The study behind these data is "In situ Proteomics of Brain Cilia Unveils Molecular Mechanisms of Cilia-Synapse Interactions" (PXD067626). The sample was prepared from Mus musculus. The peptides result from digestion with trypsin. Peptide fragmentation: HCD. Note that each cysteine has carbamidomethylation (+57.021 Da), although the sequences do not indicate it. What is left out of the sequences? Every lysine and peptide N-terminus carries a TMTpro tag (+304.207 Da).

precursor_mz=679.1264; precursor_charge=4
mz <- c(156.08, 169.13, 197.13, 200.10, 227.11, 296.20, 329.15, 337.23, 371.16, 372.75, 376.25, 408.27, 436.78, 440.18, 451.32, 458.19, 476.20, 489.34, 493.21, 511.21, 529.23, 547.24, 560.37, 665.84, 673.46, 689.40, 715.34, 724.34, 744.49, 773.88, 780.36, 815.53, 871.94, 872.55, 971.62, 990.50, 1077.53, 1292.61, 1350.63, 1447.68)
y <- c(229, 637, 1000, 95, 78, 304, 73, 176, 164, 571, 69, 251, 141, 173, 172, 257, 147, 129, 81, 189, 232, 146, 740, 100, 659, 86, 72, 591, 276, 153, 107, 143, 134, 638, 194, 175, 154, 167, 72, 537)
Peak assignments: 156.08 y1 | 169.13 int VP-CO | 197.13 int VP | 200.10 int AAG | 227.11 y2 | 296.20 int VPV | 371.16 int PGTD | 376.25 b1 | 458.19 int PGTDS | 489.34 b2 | 493.21 y4 | 560.37 b3 | 673.46 b4 | 715.34 y14-H2O²⁺ | 724.34 y14²⁺ | 744.49 b5 | 773.88 y15²⁺ | 780.36 y7 | 815.53 b6 | 871.94 y17²⁺ | 872.55 b7 | 971.62 b8 | 990.50 y9 | 1077.53 y10 | 1350.63 y13 | 1447.68 y14
Potential peptides:
1) AIAIAAGVPVVPGTDSPISSLHEAH [almost certain]
Mods: only the fixed ones
Molecular formula: C115[13C]7H198N30[15N]2O37
Calculated monoisotopic mass: 2712.4771 Da
Explained intensity: 75%
Backbone bonds with an ion: 17 of 24
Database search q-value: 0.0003
Precursor neutral mass: 2712.476 Da